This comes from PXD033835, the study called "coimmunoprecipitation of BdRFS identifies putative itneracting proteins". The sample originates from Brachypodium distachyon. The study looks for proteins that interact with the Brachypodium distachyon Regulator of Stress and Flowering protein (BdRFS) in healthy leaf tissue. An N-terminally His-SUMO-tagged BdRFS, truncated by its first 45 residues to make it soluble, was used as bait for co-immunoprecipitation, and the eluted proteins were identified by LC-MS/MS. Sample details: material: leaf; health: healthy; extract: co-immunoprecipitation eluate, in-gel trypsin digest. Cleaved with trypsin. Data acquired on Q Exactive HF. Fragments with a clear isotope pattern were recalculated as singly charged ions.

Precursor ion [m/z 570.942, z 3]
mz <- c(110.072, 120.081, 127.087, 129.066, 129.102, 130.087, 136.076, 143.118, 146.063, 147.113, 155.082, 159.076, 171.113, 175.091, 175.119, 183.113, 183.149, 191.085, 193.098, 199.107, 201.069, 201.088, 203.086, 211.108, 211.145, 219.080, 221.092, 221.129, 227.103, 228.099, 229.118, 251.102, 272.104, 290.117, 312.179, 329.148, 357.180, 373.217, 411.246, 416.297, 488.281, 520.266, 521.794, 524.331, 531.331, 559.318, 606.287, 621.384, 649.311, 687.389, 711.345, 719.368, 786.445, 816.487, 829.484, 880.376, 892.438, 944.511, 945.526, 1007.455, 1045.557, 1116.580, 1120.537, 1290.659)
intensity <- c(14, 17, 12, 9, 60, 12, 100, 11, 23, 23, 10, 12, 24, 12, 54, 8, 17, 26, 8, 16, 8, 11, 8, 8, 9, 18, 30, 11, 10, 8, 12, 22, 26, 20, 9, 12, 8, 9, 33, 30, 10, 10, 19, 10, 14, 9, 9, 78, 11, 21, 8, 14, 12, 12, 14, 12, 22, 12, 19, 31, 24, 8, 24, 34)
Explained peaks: y1-H2O (129.10), y1-NH3 (130.09), y1 (147.11), a2 (191.09), b2-H2O (201.07), b2 (219.08), b3-H2O (272.10), b3 (290.12), y3 (416.30), y4 (531.33), y13^2 (711.35), y7 (829.48), y8 (944.51), y9 (1045.56), y10 (1116.58), y12 (1290.66)
Proposed peptides:
#1 MSAMSSATDNAIDLRK | very high
Elemental formula: C68H119N21O26S2; Theoretical neutral mass: 1709.8077 Da; Explained intensity: 28%; Backbone bonds with an ion: 10 of 15; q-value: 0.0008; Source protein: F-ATPase gamma subunit (LOC100824663, I1GU08); Protein positions: 315-330; Species: Brachypodium distachyon